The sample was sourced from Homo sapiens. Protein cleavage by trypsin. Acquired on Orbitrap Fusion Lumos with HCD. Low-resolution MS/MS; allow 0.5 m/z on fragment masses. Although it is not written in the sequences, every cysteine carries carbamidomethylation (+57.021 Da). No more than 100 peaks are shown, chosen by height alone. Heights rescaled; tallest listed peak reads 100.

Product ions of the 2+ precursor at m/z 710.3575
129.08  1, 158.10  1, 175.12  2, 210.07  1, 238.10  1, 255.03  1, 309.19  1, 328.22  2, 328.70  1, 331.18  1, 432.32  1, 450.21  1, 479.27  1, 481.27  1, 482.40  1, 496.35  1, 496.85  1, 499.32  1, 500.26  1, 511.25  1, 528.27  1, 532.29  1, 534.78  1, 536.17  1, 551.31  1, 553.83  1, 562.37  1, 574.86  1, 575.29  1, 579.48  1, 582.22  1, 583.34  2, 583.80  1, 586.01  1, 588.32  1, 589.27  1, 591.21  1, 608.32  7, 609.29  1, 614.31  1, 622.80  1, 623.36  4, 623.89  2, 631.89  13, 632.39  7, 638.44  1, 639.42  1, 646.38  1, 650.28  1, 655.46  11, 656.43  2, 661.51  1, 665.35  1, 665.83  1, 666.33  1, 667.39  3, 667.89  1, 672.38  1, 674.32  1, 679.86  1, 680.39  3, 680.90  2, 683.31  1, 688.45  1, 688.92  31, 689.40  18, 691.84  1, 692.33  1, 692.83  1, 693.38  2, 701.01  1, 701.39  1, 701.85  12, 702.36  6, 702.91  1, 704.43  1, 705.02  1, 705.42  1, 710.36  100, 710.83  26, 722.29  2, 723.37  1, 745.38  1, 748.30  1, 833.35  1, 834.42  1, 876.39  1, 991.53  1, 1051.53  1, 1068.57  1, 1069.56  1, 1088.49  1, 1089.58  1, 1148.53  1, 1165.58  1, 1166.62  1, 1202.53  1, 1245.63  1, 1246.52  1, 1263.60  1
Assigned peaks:
175.12 → y1
583.34 → y10 2+
631.89 → y11 2+
638.44 → y5-NH3
639.42 → y5-NH3 isotope
655.46 → y5
656.43 → y5 isotope
701.39 → p-H2O 2+
1068.57 → y9
1069.56 → y9 isotope
1165.58 → y10
1166.62 → y10 isotope
Leading candidate: (carb)-NPPPNSDPNLRR [good]
PTMs: carbamylation on the N-terminus
Elemental formula: C58H94N22O20
Theoretical neutral mass: 1418.7015 Da
Precursor mass error: -0.7 ppm
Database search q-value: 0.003
Observed mass: 1418.700 Da
Order not shown by the fragments: P4-D7, P8-R11